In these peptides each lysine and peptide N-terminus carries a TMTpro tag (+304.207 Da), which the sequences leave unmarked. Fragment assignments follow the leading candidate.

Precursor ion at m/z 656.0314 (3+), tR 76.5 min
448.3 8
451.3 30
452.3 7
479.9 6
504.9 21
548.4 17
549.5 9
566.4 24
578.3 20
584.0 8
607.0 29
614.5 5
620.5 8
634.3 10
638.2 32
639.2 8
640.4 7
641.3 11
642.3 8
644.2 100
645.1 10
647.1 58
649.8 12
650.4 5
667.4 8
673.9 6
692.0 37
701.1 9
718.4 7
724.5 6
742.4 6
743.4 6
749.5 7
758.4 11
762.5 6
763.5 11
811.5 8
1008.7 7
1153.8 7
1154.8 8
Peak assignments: 451.3 y1 +K | 566.4 y2 +D | 667.4 y3 +T | 811.5 y5 +GS | 479.9 y6 2+ +F | 448.3 b6 2+ | 1008.7 b7 +I | 504.9 b7 2+ | 578.3 b8 2+ +F | 607.0 b9 2+ +G | 701.1 b11 2+ +ST | 758.4 b12 2+ +D | 548.4 y2-H2O | 641.3 b10-H2O 2+ | 692.0 b11-H2O 2+ | 749.5 b12-H2O 2+ | 452.3 y1 13C | 549.5 y2-H2O 13C
Peptide call: TPSSAFIFGSTDK
Probability correct: 99%
Modified residues: only the fixed ones; Theoretical neutral mass: 1965.0704 Da; Matched intensity: 44%; Backbone bonds with an ion: 7 of 12; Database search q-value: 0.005; Species: Drosophila melanogaster

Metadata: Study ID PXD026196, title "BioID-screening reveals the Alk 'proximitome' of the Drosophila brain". The biological material was derived from Drosophila melanogaster. The study maps proteins in proximity to the receptor tyrosine kinase Alk in the Drosophila larval brain by in vivo proximity labelling with BirA*, TurboID and miniTurbo fused to endogenous Alk via CRISPR/Cas9 knock-in. Biotinylated proteins were enriched on streptavidin and quantified by multiplexed TMTpro LC-MS/MS against control brains. Sample details: material: larval brain; extract: streptavidin pull-down of biotinylated proteins. Proteolytic enzyme: trypsin. Acquired on Orbitrap Fusion Lumos with CID. Fragment tolerance: 0.5 m/z.